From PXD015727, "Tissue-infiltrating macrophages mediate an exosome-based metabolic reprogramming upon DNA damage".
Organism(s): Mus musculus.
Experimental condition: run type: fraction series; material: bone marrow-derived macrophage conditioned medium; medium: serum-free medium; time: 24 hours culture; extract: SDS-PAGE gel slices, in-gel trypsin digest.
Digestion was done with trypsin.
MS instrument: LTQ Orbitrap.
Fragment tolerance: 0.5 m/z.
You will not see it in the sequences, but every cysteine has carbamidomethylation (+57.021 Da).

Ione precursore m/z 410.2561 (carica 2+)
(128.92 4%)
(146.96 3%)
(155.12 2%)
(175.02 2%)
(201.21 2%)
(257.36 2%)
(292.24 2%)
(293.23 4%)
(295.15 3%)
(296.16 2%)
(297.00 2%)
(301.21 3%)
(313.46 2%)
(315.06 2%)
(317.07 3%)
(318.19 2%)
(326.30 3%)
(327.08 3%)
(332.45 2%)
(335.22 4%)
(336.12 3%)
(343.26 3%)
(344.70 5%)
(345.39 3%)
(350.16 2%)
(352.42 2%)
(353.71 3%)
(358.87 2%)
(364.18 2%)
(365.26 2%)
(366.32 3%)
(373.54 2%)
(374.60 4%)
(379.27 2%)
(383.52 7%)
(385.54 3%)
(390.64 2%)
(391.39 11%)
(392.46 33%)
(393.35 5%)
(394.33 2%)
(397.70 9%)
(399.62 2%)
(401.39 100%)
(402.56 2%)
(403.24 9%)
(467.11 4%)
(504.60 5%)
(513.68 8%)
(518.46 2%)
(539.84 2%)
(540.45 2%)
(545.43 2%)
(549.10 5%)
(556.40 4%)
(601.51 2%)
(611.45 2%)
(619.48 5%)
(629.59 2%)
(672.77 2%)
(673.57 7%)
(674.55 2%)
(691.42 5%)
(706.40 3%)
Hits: {"LSTDKKK": 0.98}
PTMs: none
Error: +14.0 ppm
Explained intensity: 38%
Bonds covered: 4 of 6
Taxon: Mus musculus
Residues the ladder does not order: T3-D4
Interpreted peaks: y3 403.24, y5 619.48, y6 706.40, b6 673.57, parent-H2O++ 401.39, b6 13C 674.55